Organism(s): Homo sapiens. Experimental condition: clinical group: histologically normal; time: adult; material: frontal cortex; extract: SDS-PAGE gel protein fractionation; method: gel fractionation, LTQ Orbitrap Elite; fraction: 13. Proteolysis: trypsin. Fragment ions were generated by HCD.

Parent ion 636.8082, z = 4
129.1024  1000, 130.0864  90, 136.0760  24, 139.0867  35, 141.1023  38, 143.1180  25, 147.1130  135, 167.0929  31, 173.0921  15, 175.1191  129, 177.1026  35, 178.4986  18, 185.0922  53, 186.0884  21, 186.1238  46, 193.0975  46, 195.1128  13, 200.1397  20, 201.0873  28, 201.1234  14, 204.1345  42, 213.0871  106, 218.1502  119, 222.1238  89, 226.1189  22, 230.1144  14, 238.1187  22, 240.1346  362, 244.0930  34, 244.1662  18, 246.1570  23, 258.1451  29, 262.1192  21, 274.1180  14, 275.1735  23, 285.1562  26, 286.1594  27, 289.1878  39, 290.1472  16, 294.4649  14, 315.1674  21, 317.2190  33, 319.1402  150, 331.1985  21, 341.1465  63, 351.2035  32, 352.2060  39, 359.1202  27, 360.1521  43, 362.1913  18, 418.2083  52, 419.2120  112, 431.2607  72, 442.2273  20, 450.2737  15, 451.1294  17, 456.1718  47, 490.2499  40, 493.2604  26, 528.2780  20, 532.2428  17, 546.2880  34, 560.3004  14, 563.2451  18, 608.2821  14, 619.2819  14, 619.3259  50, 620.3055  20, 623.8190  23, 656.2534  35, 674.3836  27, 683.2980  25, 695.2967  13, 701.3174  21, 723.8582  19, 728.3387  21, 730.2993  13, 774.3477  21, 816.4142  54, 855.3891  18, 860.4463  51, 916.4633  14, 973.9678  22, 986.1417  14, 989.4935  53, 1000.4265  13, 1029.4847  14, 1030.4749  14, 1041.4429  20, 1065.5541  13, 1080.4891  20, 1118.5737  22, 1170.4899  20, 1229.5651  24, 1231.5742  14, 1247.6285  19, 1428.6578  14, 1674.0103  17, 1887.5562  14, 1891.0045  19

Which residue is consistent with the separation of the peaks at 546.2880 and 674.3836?
A gap of 128.0956 fits lysine (K), residue mass 128.0950.

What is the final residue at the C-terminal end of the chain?
Lysine (K)

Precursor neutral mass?
2543.204 Da, from (m/z − 1.00728) × 4.

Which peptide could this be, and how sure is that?
EKPDQDAEGKAEEKEGEKDAAAAK, near certain

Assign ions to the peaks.
  129.1024 y1-H2O
  240.1346 b2-H2O
  147.1130 y1
  218.1502 y2
  130.0864 y1-NH3
  431.2607 y5
  341.1465 internal PDQ
  816.4142 y16^2
  989.4935 y10
  860.4463 y9
  456.1718 internal PDQD
  289.1878 y3
  656.2534 internal PDQDAE
  546.2880 y6
  258.1451 b2
  674.3836 y7
  359.1202 internal DQD
  285.1562 internal AAAA
  623.8190 y12^2
  973.9678 y19^2
  315.1674 internal EGK
  1080.4891 b10-H2O
  528.2780 y6-H2O
  200.1397 y2-H2O
  723.8582 y14^2
  1029.4847 y20-NH3^2
  916.4633 y18^2
  201.1234 y2-NH3
  695.2967 b6-H2O

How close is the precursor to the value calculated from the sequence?
Referenced to the computed m/z of 636.8070, the error is +2.0 ppm.

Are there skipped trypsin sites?
3: after K10, K14 and K18.

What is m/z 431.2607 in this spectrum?
m/z 431.2607 is y5: the last 5 residues (AAAAK), charge 1+.

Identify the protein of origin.
Brain acid soluble protein 1 (BASP1, P80723), residues 56 to 79.